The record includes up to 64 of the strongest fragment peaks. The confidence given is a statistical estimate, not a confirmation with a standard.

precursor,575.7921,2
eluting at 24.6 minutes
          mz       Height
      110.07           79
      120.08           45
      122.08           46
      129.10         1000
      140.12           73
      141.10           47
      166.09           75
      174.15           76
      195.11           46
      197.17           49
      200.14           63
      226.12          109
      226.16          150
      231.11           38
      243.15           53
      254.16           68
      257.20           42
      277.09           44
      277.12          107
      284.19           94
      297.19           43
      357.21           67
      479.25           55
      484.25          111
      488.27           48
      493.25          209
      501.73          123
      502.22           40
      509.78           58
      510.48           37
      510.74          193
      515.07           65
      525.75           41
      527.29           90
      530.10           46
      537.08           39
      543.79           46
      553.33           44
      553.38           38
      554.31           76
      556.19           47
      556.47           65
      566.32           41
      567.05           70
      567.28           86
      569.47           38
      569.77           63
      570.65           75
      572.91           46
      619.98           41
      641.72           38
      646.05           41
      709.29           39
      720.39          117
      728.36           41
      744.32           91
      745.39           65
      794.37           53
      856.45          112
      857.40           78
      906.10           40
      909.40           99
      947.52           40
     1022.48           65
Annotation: {"y1 +F": 166.09, "y6": 794.37, "y7 +D": 909.40, "y8 +I": 1022.48, "b3 +KID": 357.21, "b6 +EQN": 728.36, "b7 +K": 856.45, "b8^2 +E": 493.25, "y2-H2O": 277.12, "b8-H2O^2": 484.25, "precursor-NH3^2": 567.28, "F immonium": 120.08}
Matches:
#1 KIDEQNKEF [99%]
Molecular formula: C50H79N13O18
Monoisotopic mass: 1149.5666 Da
Precursor mass error: +2.6 ppm
Share of listed intensity explained: 20%
Backbone bonds with an ion: 6 of 8
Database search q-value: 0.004
Taxon: Homo sapiens
Observed mass: 1149.570 Da
Residues the ladder does not order: E4-N6

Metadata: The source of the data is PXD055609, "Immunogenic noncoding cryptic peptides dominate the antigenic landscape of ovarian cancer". Species of origin: Homo sapiens. Sample details: clinical group: metastatic ovarian cancer; extract: HLA class I immunopeptidome. Digestion: none; peptides measured without protease treatment. Spectra were recorded on Orbitrap Eclipse using HCD fragmentation.